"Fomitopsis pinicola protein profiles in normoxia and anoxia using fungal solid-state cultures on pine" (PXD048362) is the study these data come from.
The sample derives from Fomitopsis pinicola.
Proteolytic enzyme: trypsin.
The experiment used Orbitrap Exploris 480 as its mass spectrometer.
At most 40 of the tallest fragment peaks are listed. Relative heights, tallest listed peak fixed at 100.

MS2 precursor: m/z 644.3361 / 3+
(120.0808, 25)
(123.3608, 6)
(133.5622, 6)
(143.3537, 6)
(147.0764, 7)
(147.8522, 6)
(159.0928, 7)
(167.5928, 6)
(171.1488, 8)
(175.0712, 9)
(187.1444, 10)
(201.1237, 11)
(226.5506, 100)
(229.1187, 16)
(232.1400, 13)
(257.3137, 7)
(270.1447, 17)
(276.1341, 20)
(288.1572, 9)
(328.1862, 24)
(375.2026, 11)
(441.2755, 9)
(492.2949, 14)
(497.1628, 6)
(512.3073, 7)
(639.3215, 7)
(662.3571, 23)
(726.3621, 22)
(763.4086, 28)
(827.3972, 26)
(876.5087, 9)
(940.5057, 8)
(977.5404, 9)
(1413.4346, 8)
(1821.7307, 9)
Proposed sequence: SSIFQVVETLTSM(ox)FIGR
Conf.: 99%
Formula: C86H139N21O27S
Share of listed intensity explained: 50%
Bond coverage: 9 of 16
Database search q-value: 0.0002
Protein: Linoleate diol synthase (FOMPIDRAFT_99109, S8FQU7)
Peaks accounted for: Imm-F at 120.0808, a2+ at 147.0764, b2+ at 175.0712, y2+ at 232.1400, b3-H2O+ at 270.1447, b3+ at 288.1572, int(VVE) at 328.1862, int(FQV) at 375.2026, y4+ at 492.2949, y5+ at 639.3215, b6+ at 662.3571, y6+ at 726.3621, y7-CH4SO+ at 763.4086, y7+ at 827.3972, y8+ at 940.5057, y9-CH4SO+ at 977.5404